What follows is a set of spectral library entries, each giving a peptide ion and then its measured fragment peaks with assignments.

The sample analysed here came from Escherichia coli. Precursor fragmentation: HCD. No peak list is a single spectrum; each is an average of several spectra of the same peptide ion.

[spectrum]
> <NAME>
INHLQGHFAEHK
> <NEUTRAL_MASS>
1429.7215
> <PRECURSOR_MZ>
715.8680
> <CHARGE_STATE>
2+
- 110.071 : 100 (imm. H)
- 129.102 : 17 (y1-H2O+)
- 147.113 : 15 (y1+)
- 156.077 : 16
- 175.119 : 13
- 223.155 : 13 (int. HL-CO)
- 251.150 : 19 (int. HL)
- 252.109 : 15 (int. NH)
- 266.161 : 23 (y2-H2O+)
- 267.109 : 9 (int. EH)
- 280.104 : 11
- 284.172 : 39 (y2+)
- 347.182 : 15 (b3-H2O+)
- 348.166 : 18 (b3-NH3+)
- 361.198 : 8
- 365.193 : 79 (b3+)
- 393.188 : 8
- 478.278 : 15 (b4+)
- 484.251 : 14 (y4+)
- 593.297 : 9 (y10-H2O++)
- 602.305 : 34 (y10++)
- 606.336 : 9 (b5+)
- 628.817 : 9
- 631.320 : 14 (y5+)
- 643.311 : 11
- 651.818 : 14
- 659.327 : 17 (y11++)
- 670.295 : 8
- 706.864 : 16 (parent-H2O++)
- 707.358 : 33 (parent-NH3++)
- 768.377 : 9 (y6+)
- 783.380 : 9
- 800.416 : 8 (b7+)
- 807.371 : 8
- 825.398 : 28 (y7+)
- 935.447 : 11 (y8-H2O+)
- 936.434 : 27 (y8-NH3+)
- 953.458 : 21 (y8+)
- 1066.543 : 29 (y9+)
- 1147.565 : 18 (b10+)
ID confidence: 99%

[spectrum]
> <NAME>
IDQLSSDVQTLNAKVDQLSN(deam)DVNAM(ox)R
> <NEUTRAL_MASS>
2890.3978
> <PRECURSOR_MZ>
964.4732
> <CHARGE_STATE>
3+
- 101.072 : 46 (imm. Q)
- 129.102 : 17
- 136.076 : 12
- 175.119 : 13 (y1+)
- 201.124 : 17 (a2+)
- 229.119 : 27 (b2+)
- 244.093 : 26 (int. DQ)
- 343.107 : 15
- 357.177 : 100 (b3+)
- 414.145 : 14
- 419.226 : 16
- 432.153 : 12
- 470.261 : 16 (b4+)
- 606.305 : 15 (y5+)
- 721.328 : 22 (y6+)
- 749.354 : 15
- 750.357 : 20
- 836.359 : 16 (y7+)
- 846.903 : 19
- 859.399 : 14 (y8-CH4SO+)
- 882.438 : 14
- 903.444 : 12
- 923.384 : 31 (y8+)
- 953.466 : 17 (y17++)
- 955.956 : 11
- 1008.983 : 13 (y18-NH3++)
- 1017.498 : 18 (y18++)
- 1036.479 : 11 (y9+)
- 1067.531 : 21
- 1125.041 : 16
- 1136.556 : 14
- 1168.063 : 23 (y21++)
- 1179.571 : 16 (y22-CH4SO++)
- 1180.077 : 32 (y22-CH4SO++ isotope)
- 1203.060 : 14 (y22-NH3++)
- 1211.587 : 37 (y22++)
- 1212.080 : 79 (y22++ isotope)
- 1268.116 : 14 (y23++)
- 1268.616 : 29 (y23++ isotope)
- 1279.552 : 17 (y11+)
ID confidence: 98%

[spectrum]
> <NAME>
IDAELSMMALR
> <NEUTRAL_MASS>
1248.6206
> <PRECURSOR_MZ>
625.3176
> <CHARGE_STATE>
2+
- 101.071 : 37
- 110.072 : 11
- 120.081 : 13
- 129.102 : 15
- 136.076 : 7
- 169.133 : 17
- 173.128 : 100
- 175.119 : 15 (y1+)
- 197.128 : 17
- 198.087 : 9
- 201.089 : 9
- 201.123 : 41 (a2+)
- 216.098 : 9
- 229.118 : 30 (b2+)
- 230.113 : 20
- 272.172 : 20
- 300.155 : 12 (b3+)
- 301.151 : 9
- 311.172 : 7
- 316.113 : 9 (int. DAE)
- 329.183 : 14
- 409.230 : 11
- 429.196 : 8 (b4+)
- 510.278 : 25
- 523.330 : 13
- 612.303 : 7
- 621.321 : 10 (y5+)
- 623.363 : 31
- 708.352 : 37 (y6+)
- 710.378 : 9
- 736.446 : 34
- 809.459 : 8
- 821.436 : 27 (y7+)
- 849.530 : 26
- 948.598 : 8
- 950.471 : 11 (y8+)
- 1021.516 : 20 (y9+)
- 1045.651 : 74
- 1116.688 : 20
- 1136.543 : 16 (y10+)
ID confidence: 99%